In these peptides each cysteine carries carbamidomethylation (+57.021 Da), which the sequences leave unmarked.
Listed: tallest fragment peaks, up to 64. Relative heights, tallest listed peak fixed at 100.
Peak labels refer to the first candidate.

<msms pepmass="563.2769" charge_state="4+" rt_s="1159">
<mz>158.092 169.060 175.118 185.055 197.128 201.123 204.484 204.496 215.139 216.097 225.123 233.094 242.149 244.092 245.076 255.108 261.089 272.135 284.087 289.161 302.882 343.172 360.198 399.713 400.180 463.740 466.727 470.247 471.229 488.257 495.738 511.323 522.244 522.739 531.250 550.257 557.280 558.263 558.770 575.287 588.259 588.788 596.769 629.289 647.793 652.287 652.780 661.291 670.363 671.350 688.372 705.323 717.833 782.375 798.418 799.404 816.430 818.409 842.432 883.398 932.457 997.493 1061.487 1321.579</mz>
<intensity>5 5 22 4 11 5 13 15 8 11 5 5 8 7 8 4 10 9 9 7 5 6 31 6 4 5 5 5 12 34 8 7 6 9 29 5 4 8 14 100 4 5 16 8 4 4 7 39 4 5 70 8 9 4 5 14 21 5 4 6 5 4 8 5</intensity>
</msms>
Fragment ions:
175.118,y1+ +R
289.161,y2+ +N
360.198,y3+ +A
488.257,y4+ +Q
575.287,y5+ +S
688.372,y6+ +L
816.430,y7+ +Q
705.323,b6+
818.409,b7+ +L
932.457,b8+ +N
466.727,b8++
1061.487,b9+ +E
531.250,b9++
596.769,b10++ +M
1321.579,b11+ +E
661.291,b11++
717.833,b12++ +I
158.092,y1-NH3+
272.135,y2-NH3+
343.172,y3-NH3+
470.247,y4-H2O+
471.229,y4-NH3+
557.280,y5-H2O+
558.263,y5-NH3+
670.363,y6-H2O+
671.350,y6-NH3+
798.418,y7-H2O+
799.404,y7-NH3+
399.713,y7-H2O++
997.493,b9-CH4SO+
522.244,b9-H2O++
522.739,b9-NH3++
588.259,b10-NH3++
652.287,b11-H2O++
652.780,b11-NH3++
558.770,p-H2O++++
201.123,internal LS
216.097,internal SQ
233.094,internal EM-CO
242.149,internal IQ
244.092,internal NE
261.089,internal EM
400.180,internal GDLN
Suggested sequence: KKM(ox)EGDLNEMEIQLSQANR (confident, 99%)
Calculated monoisotopic mass: 2249.0780 Da; Precursor mass error: +0.2 ppm; Measured neutral mass: 2249.078 Da; Stretches of unproven order: K1-D6

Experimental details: The specimen is from Mus musculus. Recorded for this sample: treatment: anti-MCCA antibody pull-down. Proteolytic enzyme: trypsin. Peptides were fragmented with HCD and the spectra were recorded on Q Exactive.